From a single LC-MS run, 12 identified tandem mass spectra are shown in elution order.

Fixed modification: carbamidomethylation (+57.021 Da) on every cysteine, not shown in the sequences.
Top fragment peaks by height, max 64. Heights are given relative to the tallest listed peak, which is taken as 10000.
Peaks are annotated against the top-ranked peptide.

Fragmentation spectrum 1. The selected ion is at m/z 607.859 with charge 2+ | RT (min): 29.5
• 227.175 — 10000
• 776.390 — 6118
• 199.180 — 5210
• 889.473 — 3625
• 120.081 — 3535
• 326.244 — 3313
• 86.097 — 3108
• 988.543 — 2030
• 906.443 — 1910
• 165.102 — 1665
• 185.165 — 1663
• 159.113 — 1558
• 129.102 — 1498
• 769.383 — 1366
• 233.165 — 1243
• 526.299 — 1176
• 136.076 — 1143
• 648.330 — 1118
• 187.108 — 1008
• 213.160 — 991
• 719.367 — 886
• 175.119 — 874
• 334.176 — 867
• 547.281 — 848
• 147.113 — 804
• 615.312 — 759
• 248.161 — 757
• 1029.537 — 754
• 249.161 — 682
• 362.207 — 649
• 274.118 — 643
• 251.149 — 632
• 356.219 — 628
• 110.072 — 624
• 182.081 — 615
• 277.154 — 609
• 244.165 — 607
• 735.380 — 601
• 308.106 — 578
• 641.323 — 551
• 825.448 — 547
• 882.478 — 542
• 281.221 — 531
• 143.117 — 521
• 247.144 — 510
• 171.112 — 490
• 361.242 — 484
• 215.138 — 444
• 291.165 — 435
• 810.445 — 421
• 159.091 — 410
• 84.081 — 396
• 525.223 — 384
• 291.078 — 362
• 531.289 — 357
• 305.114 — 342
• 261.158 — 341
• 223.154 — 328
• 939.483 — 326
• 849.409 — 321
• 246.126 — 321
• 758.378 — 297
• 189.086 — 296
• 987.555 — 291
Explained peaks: y1 = 147.11 | y3 = 291.17 | y4 = 362.21 | y6 = 547.28 | y7 = 648.33 | y8 = 719.37 | y9 = 776.39 | y10 = 889.47 | y11 = 988.54 | b2 = 227.18 | b3 = 326.24 | y1-H2O = 129.10 | y9-H2O = 758.38 | a2 = 199.18 | IG-CO internal = 143.12 | IG internal = 171.11 | LV-CO internal = 185.17 | LV internal = 213.16 | imm K-NH3 = 84.08 | imm L/I = 86.10
Peptide call: ILVIGATGQAGSK
Est. probability: 0.99
Modifications: none
Explained intensity: 57%
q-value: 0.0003
Protein: NAD(P)-binding domain-containing protein (PSYICH_LOCUS11866, A0A9P0GK81)
Protein's organism: Psylliodes chrysocephalus
Likely interfering peptide: SVFIQDPNAPK [z=2] - b2 = 187.11 | y2 = 244.17 | b3 = 334.18 | y5 = 526.30 | y6 = 641.32 | y7 = 769.38 | y9 = 1029.54

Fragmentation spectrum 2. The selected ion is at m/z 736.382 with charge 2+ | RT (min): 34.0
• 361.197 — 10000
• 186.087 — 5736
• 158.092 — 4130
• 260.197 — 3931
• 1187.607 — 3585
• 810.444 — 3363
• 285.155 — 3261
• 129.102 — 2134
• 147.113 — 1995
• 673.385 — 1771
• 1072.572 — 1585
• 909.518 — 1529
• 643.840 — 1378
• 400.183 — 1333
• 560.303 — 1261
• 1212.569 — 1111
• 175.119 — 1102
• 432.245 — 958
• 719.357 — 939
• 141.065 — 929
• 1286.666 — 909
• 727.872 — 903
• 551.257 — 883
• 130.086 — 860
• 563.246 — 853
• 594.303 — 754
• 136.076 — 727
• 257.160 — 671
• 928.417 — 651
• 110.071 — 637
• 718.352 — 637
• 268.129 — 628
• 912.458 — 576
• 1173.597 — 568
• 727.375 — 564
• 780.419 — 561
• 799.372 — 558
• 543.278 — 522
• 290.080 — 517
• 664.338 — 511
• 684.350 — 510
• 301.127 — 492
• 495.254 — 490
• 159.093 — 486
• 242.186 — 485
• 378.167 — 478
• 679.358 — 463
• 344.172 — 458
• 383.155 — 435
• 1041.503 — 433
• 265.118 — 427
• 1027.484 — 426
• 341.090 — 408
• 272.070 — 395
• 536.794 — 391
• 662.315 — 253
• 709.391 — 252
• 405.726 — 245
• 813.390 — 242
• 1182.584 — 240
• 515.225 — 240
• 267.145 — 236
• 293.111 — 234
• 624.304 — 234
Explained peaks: y1 = 147.11 | y2 = 260.20 | y4 = 432.25 | y5 = 560.30 | y6 = 673.39 | y7 = 810.44 | y7++ = 405.73 | y8 = 909.52 | y9 = 1072.57 | y9++ = 536.79 | y10 = 1187.61 | y10++ = 594.30 | y11 = 1286.67 | y11++ = 643.84 | y12++ = 679.36 | b2 = 186.09 | b3 = 285.16 | b4 = 400.18 | b5 = 563.25 | b6 = 662.32 | b7 = 799.37 | b8 = 912.46 | b11 = 1212.57 | y1-H2O = 129.10 | y1-NH3 = 130.09 | y2-H2O = 242.19 | y5-NH3 = 543.28 | b3-H2O = 267.15 | b3-NH3 = 268.13 | b4-NH3 = 383.16 | a2 = 158.09 | a3 = 257.16 | prec-H2O++ = 727.38 | prec-NH3++ = 727.87 | VDY internal = 378.17 | DYVH internal = 515.23 | imm H = 110.07 | imm Y = 136.08
Peptide call: NAVDYVHLQGDLK
Est. probability: 0.99
Modifications: none
Explained intensity: 69%
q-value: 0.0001
Protein: Cytosolic purine 5'-nucleotidase (PSYICH_LOCUS2257, A0A9P0CLU3)
Protein's organism: Psylliodes chrysocephalus

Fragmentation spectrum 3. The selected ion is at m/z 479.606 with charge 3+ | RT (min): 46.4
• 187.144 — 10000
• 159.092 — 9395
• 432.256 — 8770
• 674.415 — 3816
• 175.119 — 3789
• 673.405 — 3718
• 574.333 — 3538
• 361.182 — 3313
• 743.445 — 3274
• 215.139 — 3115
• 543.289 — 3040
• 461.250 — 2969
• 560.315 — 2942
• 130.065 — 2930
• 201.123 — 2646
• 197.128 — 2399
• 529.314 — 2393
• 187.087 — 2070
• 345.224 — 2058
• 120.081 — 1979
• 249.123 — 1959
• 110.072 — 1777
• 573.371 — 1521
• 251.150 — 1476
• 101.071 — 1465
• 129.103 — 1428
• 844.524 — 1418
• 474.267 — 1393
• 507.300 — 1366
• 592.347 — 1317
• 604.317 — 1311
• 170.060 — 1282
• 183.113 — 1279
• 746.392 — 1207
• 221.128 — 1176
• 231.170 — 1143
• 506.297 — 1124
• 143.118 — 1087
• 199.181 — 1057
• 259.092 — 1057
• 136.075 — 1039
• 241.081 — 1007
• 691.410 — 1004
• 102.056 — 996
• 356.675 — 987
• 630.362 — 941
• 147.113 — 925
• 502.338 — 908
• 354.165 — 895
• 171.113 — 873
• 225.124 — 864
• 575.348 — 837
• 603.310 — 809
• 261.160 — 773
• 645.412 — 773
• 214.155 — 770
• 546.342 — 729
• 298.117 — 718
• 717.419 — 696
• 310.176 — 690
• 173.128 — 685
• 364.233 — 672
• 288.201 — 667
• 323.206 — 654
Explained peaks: y1 = 175.12 | y2 = 288.20 | y3 = 345.22 | y4 = 432.26 | y5 = 560.32 | y6 = 746.39 | b5 = 592.35 | b6 = 691.41 | y5-NH3 = 543.29 | b4-H2O = 461.25 | b5-H2O = 574.33 | b6-H2O = 673.41 | a1 = 102.06 | a2 = 201.12 | LHL internal = 364.23 | imm Q = 101.07 | imm H = 110.07 | imm W = 159.09
Peptide call: EVLHLVWQSGIR
Est. probability: 0.99
Modifications: none
Explained intensity: 42%
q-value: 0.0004
Protein: carnitine O-palmitoyltransferase (PSYICH_LOCUS13788, A0A9P0D6D5)
Protein's organism: Psylliodes chrysocephalus

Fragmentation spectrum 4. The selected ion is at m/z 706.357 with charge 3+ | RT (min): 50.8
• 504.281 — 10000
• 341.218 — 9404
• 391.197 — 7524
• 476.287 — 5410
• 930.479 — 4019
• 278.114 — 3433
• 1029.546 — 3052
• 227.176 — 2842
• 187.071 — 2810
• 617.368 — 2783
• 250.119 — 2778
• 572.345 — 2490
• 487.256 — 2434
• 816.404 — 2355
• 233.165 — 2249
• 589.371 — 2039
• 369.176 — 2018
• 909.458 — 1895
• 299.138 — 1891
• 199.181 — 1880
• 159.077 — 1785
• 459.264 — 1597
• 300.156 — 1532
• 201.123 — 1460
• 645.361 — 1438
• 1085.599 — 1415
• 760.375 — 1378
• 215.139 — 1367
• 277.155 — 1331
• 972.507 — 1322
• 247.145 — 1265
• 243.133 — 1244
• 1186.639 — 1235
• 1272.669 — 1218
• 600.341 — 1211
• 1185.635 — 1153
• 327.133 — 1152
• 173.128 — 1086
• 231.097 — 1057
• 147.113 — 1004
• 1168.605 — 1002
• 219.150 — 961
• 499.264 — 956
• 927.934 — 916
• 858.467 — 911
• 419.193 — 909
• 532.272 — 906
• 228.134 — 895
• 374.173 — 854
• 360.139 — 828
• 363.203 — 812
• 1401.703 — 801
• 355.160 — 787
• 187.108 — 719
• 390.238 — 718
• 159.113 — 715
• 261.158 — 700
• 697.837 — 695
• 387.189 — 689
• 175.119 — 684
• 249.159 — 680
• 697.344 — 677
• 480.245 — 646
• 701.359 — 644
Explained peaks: y1 = 147.11 | y4 = 499.26 | y6 = 760.38 | y8 = 930.48 | y9 = 1029.55 | y11 = 1185.64 | y12 = 1272.67 | y13 = 1401.70 | y13++ = 701.36 | y15++ = 816.40 | y17++ = 909.46 | b2 = 187.07 | b3 = 300.16 | b4 = 387.19 | y11-NH3 = 1168.61 | b4-H2O = 369.18 | a2 = 159.08 | TEE internal = 360.14 | y11 iso1 = 1186.64
Peptide call: DAISVTEESGVVGLNFHQSK
Est. probability: 0.99
Modifications: none
Explained intensity: 26%
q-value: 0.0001
Protein: Uncharacterized protein (PSYICH_LOCUS2187, A0A9P0G875)
Protein's organism: Psylliodes chrysocephalus

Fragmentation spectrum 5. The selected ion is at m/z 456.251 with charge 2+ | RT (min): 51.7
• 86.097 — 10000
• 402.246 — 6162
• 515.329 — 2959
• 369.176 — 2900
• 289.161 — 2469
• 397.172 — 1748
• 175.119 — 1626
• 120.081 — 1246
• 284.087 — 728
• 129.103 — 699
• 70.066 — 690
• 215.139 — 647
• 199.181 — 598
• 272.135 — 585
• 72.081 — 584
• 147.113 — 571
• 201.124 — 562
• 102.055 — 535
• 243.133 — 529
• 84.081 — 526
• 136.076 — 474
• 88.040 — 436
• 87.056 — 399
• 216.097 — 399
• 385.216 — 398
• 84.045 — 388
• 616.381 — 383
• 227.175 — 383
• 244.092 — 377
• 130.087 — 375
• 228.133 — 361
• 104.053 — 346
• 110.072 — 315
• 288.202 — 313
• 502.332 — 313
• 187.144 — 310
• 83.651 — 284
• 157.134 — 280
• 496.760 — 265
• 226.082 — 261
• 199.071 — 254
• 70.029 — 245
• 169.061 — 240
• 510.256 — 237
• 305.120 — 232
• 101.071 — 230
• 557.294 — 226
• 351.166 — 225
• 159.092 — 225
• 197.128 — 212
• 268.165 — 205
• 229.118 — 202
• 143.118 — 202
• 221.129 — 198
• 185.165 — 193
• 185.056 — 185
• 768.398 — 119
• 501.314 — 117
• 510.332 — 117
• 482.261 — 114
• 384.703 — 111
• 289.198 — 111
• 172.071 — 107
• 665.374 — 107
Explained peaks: y1 = 175.12 | y2 = 289.16 | y3 = 402.25 | y4 = 515.33 | b2 = 169.06 | b3 = 284.09 | b4 = 397.17 | b5 = 510.26 | y2-NH3 = 272.14 | y3-NH3 = 385.22 | a1 = 84.05 | a4 = 369.18 | a5 = 482.26 | LL-CO internal = 199.18 | DL-CO internal = 201.12 | LL internal = 227.18 | LN internal = 228.13 | DL internal = 229.12 | imm L/I = 86.10 | imm N = 87.06 | imm D = 88.04 | imm Q = 101.07
Peptide call: [-17.0265]-QGDLLLNR
Est. probability: 0.99
Modifications: cyclisation to pyroglutamate on the N-terminus
Explained intensity: 70%
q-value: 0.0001
Protein: 26S proteasome non-ATPase regulatory subunit 6 (PSYICH_LOCUS15534, A0A9P0GLI5)
Protein's organism: Psylliodes chrysocephalus

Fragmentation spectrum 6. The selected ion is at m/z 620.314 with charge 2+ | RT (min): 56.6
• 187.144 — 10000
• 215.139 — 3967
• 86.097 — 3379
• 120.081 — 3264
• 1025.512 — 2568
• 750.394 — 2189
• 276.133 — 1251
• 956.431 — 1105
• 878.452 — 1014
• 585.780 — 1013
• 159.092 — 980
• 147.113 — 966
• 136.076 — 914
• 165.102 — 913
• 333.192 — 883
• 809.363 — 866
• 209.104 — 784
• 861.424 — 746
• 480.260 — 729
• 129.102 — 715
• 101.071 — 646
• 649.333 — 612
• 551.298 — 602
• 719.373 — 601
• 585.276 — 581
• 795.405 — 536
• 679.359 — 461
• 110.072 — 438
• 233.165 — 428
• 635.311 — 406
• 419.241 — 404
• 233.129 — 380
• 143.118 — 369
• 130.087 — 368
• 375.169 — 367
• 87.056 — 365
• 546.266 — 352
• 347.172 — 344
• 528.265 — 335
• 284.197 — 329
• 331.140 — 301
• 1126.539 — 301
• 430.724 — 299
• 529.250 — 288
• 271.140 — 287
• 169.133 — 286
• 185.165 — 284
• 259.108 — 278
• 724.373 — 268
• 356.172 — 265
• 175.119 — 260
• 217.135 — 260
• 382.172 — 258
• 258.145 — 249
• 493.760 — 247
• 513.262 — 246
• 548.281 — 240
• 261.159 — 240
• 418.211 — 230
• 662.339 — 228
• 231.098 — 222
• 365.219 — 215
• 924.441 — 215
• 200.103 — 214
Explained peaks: y1 = 175.12 | y3 = 419.24 | y4 = 548.28 | y5 = 649.33 | y6 = 809.36 | y7 = 956.43 | y9 = 1126.54 | b3 = 284.20 | a2 = 143.12 | imm L/I = 86.10 | imm F = 120.08
Peptide call: LGIFCTEPFR
Est. probability: 0.85
Not ruled out: TITEAMDLFAK (confidence 0.10)
Another sequence also explains some of the peaks.
Modifications: only the fixed ones
Explained intensity: 21%
Likely interfering peptide: TLFQAQAFWK [z=2] - y1 = 147.11 | b2 = 215.14 | y2 = 333.19 | y3 = 480.26 | y4 = 551.30 | y5 = 679.36 | y6 = 750.39 | y7 = 878.45

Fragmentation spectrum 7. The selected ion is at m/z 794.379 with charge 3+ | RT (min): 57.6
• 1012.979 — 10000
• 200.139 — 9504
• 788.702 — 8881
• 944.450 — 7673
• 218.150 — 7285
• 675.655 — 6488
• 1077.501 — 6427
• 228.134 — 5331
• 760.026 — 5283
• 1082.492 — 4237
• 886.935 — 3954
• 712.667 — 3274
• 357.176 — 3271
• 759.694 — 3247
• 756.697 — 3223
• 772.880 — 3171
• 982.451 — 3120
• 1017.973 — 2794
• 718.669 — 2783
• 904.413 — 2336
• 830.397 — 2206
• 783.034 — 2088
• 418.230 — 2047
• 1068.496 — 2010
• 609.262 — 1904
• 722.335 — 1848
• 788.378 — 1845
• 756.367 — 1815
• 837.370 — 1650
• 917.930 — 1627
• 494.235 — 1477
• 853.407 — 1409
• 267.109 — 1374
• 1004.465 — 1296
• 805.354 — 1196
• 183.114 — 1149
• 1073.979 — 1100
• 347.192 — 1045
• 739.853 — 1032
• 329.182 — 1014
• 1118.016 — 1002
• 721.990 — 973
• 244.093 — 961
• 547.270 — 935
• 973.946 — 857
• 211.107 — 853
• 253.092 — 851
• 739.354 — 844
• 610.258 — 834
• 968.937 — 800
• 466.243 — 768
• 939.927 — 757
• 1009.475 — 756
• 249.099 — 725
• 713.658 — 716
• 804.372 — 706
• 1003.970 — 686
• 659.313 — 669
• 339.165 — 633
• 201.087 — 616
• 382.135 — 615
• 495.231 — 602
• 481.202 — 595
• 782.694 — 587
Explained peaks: y2 = 218.15 | y3 = 347.19 | y4 = 418.23 | y5 = 547.27 | y7 = 805.35 | y11++ = 659.31 | y13++ = 772.88 | y14++ = 830.40 | y15++ = 886.94 | y16++ = 944.45 | y17++ = 1012.98 | y17+++ = 675.66 | y18++ = 1077.50 | y18+++ = 718.67 | y19+++ = 756.37 | b2 = 228.13 | b3 = 357.18 | b4 = 494.24 | b5 = 609.26 | b7 = 837.37 | b12++ = 739.35 | b14++ = 853.41 | b15++ = 917.93 | b16++ = 982.45 | b17++ = 1017.97 | b18++ = 1082.49 | b19++ = 1118.02 | y17-H2O++ = 1003.97 | y17-NH3++ = 1004.47 | y18-H2O++ = 1068.50 | b2-NH3 = 211.11 | b3-H2O = 339.17 | b16-NH3++ = 973.95 | b18-NH3++ = 1073.98 | a2 = 200.14 | a3 = 329.18 | a4 = 466.24 | prec-H2O+++ = 788.38 | prec-NH3+++ = 788.70 | EA internal = 201.09 | EH-H2O internal = 249.10 | HD internal = 253.09 | EH internal = 267.11 | EHD internal = 382.14 | HDLD internal = 481.20 | b12++ iso1 = 739.85 | y19+++ iso1 = 756.70
Peptide call: NLEHDLDNIREQVEEEAEAK
Est. probability: 0.99
Modifications: none
Explained intensity: 82%
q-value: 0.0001
Protein: Myosin heavy chain, muscle (PSYICH_LOCUS1747, A0A9P0CBR1)
Protein's organism: Psylliodes chrysocephalus

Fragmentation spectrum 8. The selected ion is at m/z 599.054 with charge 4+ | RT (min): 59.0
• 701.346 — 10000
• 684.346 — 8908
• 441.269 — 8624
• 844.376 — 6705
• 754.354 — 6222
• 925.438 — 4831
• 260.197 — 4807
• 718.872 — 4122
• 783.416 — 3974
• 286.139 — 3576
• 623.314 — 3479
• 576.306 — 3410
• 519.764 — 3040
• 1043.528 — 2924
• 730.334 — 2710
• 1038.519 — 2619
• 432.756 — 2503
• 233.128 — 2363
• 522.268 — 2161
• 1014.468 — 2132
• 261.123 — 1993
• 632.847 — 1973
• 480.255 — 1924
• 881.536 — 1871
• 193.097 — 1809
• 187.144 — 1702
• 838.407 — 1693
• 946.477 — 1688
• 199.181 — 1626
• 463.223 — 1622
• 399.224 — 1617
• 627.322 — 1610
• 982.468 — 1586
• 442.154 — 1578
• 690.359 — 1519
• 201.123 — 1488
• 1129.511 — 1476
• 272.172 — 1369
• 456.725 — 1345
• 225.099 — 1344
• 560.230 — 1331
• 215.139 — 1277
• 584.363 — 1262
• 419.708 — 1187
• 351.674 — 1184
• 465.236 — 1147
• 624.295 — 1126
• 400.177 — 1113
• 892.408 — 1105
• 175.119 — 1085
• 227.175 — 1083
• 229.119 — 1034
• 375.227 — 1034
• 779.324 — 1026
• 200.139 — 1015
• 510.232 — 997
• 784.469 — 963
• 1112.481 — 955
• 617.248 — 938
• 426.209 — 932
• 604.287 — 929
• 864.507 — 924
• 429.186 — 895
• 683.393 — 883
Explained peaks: y2 = 260.20 | y3 = 375.23 | y6 = 604.29 | y7 = 701.35 | y8 = 838.41 | y8++ = 419.71 | y9 = 925.44 | y9++ = 463.22 | y10 = 1038.52 | y10++ = 519.76 | y11++ = 576.31 | y12++ = 632.85 | y13++ = 690.36 | y14++ = 718.87 | b4 = 429.19 | b5 = 560.23 | b6 = 617.25 | b7 = 730.33 | b8 = 844.38 | b10 = 1014.47 | b11 = 1129.51 | b11-NH3 = 1112.48 | a2 = 193.10 | LL-CO internal = 199.18 | IS internal = 201.12 | SH internal = 225.10 | LL internal = 227.18 | DL internal = 229.12 | LGD internal = 286.14 | LGDL internal = 399.22 | PGGDD internal = 442.15
Peptide call: GYAHMGLNLGDLLISHPGGDDLK
Est. probability: 0.99
Modifications: none
Explained intensity: 51%
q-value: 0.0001
Protein: Obscurin (PSYICH_LOCUS8494, A0A9P0GFX6)
Protein's organism: Psylliodes chrysocephalus
Likely interfering peptide: LHSGDLMPYVGFGTFR [z=3] - y1 = 175.12 | y4 = 480.26 | b5 = 510.23 | b6 = 623.31 | y5 = 627.32 | y6 = 684.35 | b7 = 754.35 | y7 = 783.42 | y8 = 946.48 | y9 = 1043.53

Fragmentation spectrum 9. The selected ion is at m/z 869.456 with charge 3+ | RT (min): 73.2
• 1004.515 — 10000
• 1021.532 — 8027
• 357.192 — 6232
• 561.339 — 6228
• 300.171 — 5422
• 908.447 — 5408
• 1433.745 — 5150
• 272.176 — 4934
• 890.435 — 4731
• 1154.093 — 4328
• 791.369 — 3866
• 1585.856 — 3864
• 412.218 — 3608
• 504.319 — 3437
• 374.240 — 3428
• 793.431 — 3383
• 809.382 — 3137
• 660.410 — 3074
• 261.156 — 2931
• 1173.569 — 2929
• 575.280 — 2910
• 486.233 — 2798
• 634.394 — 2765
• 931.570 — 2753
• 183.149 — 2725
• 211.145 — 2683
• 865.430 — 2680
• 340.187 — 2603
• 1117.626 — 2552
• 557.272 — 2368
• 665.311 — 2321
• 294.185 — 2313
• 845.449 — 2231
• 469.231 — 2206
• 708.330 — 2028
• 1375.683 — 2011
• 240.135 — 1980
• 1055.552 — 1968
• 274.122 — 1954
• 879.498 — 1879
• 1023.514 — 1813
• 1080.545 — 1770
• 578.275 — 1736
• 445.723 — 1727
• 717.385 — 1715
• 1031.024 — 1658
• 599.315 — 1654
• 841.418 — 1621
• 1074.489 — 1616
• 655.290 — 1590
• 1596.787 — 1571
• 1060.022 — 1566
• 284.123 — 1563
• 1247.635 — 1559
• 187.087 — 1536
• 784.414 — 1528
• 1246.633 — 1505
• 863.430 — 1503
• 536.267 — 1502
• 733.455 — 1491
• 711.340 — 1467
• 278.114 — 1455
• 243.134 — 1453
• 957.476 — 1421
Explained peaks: y2 = 261.16 | y3 = 374.24 | y5 = 634.39 | y6 = 733.46 | y12 = 1433.75 | y12++ = 717.39 | y13 = 1596.79 | y17++ = 1004.52 | y20++ = 1154.09 | b2 = 300.17 | b3 = 357.19 | b5 = 599.32 | y18-H2O++ = 1060.02 | a2 = 272.18 | EPG internal = 284.12 | LEP internal = 340.19 | PGEK internal = 412.22 | WGLE internal = 486.23 | PGEKY internal = 575.28
Peptide call: IWGLEPGEKYPCDTNLVFILNK
Est. probability: 0.90
Modifications: only the fixed ones
Explained intensity: 37%
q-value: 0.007
Protein: Uncharacterized protein (PSYICH_LOCUS1639, A0A9P0CLT3)
Protein's organism: Psylliodes chrysocephalus

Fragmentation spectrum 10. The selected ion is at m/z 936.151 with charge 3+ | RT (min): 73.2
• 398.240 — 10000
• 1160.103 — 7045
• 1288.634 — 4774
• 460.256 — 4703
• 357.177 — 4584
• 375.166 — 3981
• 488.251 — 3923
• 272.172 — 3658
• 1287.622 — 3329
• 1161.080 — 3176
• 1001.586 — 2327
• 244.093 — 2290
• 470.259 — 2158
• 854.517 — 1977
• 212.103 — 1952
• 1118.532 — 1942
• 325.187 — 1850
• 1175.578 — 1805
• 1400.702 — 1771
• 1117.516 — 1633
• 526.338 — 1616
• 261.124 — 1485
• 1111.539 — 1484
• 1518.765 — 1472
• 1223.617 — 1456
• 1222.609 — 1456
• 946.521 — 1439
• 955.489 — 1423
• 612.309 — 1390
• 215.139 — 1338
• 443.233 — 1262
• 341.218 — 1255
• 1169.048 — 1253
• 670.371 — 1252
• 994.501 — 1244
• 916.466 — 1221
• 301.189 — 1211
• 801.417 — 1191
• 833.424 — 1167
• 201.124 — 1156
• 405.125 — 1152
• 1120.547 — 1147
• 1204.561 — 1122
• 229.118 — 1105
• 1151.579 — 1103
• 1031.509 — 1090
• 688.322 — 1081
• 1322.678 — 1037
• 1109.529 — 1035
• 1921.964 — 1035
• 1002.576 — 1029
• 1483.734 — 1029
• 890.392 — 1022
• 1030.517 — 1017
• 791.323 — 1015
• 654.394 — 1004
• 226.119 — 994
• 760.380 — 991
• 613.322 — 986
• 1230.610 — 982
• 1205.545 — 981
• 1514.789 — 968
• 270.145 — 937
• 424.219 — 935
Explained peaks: y3 = 301.19 | y4 = 398.24 | y5 = 526.34 | y6 = 654.39 | y8 = 854.52 | y9 = 1001.59 | y14 = 1518.77 | y22++ = 1160.10 | b2 = 261.12 | b3 = 375.17 | b4 = 488.25 | b9 = 955.49 | b10 = 1118.53 | b11 = 1175.58 | b12 = 1288.63 | y22-NH3++ = 1151.58 | a4 = 460.26 | PGA internal = 226.12 | PNI internal = 325.19 | SSDD internal = 405.13
Peptide call: YPNIPGALEYGISSDDIFSLQKPPGK
Est. probability: 0.99
Modifications: none
Explained intensity: 46%
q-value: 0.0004
Protein: thioredoxin-disulfide reductase (NADPH) (PSYICH_LOCUS8574, A0A9P0GGZ1)
Protein's organism: Psylliodes chrysocephalus

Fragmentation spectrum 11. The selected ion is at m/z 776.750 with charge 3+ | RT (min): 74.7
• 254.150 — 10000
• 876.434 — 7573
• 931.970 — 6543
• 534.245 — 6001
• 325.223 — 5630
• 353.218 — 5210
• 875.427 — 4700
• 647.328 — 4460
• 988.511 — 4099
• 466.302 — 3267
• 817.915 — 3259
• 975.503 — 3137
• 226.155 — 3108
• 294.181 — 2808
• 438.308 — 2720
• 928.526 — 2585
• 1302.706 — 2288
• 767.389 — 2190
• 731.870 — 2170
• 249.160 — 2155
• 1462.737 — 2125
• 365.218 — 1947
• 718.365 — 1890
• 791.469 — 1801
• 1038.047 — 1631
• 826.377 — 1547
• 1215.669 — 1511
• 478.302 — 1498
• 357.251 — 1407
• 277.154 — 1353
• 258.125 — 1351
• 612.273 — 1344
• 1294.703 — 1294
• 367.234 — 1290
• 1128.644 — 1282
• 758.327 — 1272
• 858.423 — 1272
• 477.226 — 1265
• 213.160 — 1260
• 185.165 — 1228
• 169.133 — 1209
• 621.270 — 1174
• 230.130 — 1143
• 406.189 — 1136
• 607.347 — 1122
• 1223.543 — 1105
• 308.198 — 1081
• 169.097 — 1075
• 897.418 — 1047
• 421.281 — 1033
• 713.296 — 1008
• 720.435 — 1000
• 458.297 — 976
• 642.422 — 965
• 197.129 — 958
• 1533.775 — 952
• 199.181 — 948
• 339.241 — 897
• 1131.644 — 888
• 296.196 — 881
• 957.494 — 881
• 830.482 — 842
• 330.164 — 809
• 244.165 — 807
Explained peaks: y2 = 294.18 | y3 = 365.22 | y4 = 478.30 | y5 = 607.35 | y6 = 720.44 | y7 = 791.47 | y8 = 928.53 | y10 = 1128.64 | y11 = 1215.67 | y12 = 1302.71 | y13 = 1462.74 | y13++ = 731.87 | y14 = 1533.78 | y14++ = 767.39 | y15++ = 817.92 | y16++ = 875.43 | y17++ = 931.97 | y18++ = 988.51 | y19++ = 1038.05 | b3 = 254.15 | b4 = 353.22 | b5 = 466.30 | y2-NH3 = 277.15 | a3 = 226.16 | a4 = 325.22 | a5 = 438.31 | PV-CO internal = 169.13 | VI-CO internal = 185.17 | PV internal = 197.13 | VI internal = 213.16 | PVV internal = 296.20 | LDT internal = 330.16
Peptide call: GPVVILDTACSSSLHALELAFK
Est. probability: 0.99
Modifications: only the fixed ones
Explained intensity: 61%
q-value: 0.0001
Protein: Uncharacterized protein (PSYICH_LOCUS4384, A0A9P0CR35)
Protein's organism: Psylliodes chrysocephalus
Likely interfering peptide: YIECFIAEQSLVGTAIGAACR [z=3] - y3 = 406.19 | y4 = 477.23 | y5 = 534.25 | y6 = 647.33 | b5 = 713.30 | y7 = 718.37 | b6 = 826.38 | y9 = 876.43 | b7 = 897.42 | y10 = 975.50

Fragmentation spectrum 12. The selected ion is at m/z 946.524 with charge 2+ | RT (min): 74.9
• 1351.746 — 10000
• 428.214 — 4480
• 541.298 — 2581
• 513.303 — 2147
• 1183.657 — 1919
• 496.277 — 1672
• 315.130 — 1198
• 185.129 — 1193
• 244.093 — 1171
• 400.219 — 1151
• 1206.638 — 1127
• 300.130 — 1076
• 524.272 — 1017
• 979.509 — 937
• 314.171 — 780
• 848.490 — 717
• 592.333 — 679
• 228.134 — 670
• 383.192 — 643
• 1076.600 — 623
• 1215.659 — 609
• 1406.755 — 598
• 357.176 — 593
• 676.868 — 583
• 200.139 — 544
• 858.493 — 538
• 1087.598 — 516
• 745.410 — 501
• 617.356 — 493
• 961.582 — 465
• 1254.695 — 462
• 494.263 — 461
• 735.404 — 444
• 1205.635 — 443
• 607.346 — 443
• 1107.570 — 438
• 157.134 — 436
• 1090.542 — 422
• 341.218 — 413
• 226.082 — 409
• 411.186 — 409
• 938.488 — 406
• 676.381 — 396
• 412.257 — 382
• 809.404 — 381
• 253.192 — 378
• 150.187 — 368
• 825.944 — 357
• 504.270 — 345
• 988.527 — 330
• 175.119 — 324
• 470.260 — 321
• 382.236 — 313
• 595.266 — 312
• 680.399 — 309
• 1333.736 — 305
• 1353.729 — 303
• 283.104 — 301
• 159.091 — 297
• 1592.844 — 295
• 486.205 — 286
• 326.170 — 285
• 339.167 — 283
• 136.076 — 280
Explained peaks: y4 = 504.27 | y5 = 617.36 | y6 = 745.41 | y7 = 858.49 | y10 = 1183.66 | y10++ = 592.33 | y11 = 1254.70 | y12 = 1351.75 | y12++ = 676.38 | b2 = 185.13 | b3 = 314.17 | b4 = 428.21 | b5 = 541.30 | y12-H2O = 1333.74 | b4-NH3 = 411.19 | b5-NH3 = 524.27 | a2 = 157.13 | a4 = 400.22 | a5 = 513.30 | NI-CO internal = 200.14 | EN-H2O internal = 226.08 | NI internal = 228.13 | EN internal = 244.09 | AEN internal = 315.13 | PEV internal = 326.17 | ENI-H2O internal = 339.17 | VIQ internal = 341.22 | ENI internal = 357.18 | EVIQ internal = 470.26 | PAPEV internal = 494.26 | PAPEVI internal = 607.35 | PEVIQL internal = 680.40
Peptide call: LAENIPAPEVIQLLDEK
Est. probability: 0.99
Modifications: none
Explained intensity: 69%
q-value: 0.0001
Protein: Protein disulfide-isomerase A6 homolog (PSYICH_LOCUS4479, A0A9P0CPK9)
Protein's organism: Psylliodes chrysocephalus
Likely interfering peptide: NGQWSIVQGLTIDDFAK [z=2] - b3 = 300.13 | y7 = 809.40 | y9 = 979.51 | y10 = 1107.57 | y11 = 1206.64 | y13 = 1406.76 | y14 = 1592.84

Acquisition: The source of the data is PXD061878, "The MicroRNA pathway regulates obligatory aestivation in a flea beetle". Species sampled: Psylliodes chrysocephalus. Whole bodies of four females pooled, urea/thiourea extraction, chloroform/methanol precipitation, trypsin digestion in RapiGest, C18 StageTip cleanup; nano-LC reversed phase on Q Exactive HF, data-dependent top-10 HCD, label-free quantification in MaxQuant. Sample conditions: material: whole body, adult females (pool of 4). The proteins underwent trypsin digestion. Fragmentation mode: HCD.